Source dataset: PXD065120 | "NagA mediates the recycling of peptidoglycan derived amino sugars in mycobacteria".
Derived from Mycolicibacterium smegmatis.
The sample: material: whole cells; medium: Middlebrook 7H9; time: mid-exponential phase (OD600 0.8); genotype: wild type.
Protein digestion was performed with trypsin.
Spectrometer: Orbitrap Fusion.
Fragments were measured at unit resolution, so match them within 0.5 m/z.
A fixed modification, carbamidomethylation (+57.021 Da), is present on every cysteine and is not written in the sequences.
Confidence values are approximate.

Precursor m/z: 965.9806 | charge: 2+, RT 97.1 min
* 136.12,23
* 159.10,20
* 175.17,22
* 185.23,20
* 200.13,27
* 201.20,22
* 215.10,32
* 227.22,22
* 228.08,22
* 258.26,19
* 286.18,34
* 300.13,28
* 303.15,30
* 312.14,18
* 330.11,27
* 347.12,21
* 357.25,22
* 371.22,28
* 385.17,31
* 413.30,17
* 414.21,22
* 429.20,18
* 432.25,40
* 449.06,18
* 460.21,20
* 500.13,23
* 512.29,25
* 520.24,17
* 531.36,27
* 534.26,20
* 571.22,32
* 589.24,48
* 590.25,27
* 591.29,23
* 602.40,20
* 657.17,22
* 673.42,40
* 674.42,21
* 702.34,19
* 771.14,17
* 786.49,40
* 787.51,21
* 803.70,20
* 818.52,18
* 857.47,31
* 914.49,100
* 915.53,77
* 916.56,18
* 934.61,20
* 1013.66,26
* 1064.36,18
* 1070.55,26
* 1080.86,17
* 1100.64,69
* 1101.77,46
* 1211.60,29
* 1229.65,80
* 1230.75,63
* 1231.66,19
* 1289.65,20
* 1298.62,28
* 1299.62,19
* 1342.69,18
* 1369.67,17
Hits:
1. ELCDAIESVGALAAVEQR: 0.99
Calculated monoisotopic mass: 1929.9466 Da
Error: +0.0 ppm
Intensity explained: 51%
Cleavages seen: 13 of 17
Neutral mass: 1929.947 Da
Explained peaks: [(914.49, "y9"), (1229.65, "y12"), (1100.64, "y11"), (1230.75, "y12 isotope"), (589.24, "b5"), (1101.77, "y11 isotope"), (673.42, "y6"), (786.49, "y7"), (432.25, "y3"), (286.18, "y2-NH3"), (571.22, "b5-H2O"), (215.10, "a2"), (385.17, "b3-H2O"), (857.47, "y8"), (303.15, "y2"), (531.36, "y4"), (1013.66, "y10"), (500.13, "b4-H2O"), (414.21, "y3-H2O"), (175.17, "y1"), (787.51, "y7 isotope"), (674.42, "y6 isotope"), (602.40, "y5"), (702.34, "b6"), (1342.69, "y13")]